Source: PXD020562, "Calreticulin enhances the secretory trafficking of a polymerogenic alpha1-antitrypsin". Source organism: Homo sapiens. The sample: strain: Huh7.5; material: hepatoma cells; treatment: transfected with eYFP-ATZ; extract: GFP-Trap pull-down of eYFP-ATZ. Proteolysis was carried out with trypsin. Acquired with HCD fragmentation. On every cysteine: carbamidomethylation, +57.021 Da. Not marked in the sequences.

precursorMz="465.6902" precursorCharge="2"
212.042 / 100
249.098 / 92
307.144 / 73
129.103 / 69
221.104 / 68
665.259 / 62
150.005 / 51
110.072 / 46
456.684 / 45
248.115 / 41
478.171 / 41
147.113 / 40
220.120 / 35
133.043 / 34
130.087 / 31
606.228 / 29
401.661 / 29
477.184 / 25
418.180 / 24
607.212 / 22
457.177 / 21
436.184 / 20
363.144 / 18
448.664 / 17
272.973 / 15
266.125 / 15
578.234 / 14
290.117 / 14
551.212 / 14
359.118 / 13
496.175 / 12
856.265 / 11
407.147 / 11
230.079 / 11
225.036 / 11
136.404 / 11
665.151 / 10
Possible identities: {"QHNDECK": "secure"}
Monoisotopic mass: 929.3661 Da
Matched intensity: 69%
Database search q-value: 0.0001
Protein match: Flap endonuclease 1 (FEN1, P39748)
Residues whose order the peaks leave open: none
Fragment assignments: 110.072 imm H, 129.103 y1-18, 130.087 y1-17, 133.043 imm C(cam), 147.113 y1, 230.079 internal ND, 248.115 b2-18, 249.098 b2-17, 266.125 b2, 290.117 y2-17, 307.144 y2, 359.118 internal NDE, 363.144 b3-17, 401.661 y6^2+, 418.180 y3-18, 436.184 y3, 456.684 parent-18^2+, 457.177 parent-17^2+, 477.184 b4-18, 478.171 b4-17, 551.212 y4, 606.228 b5-18, 607.212 b5-17, 665.259 y5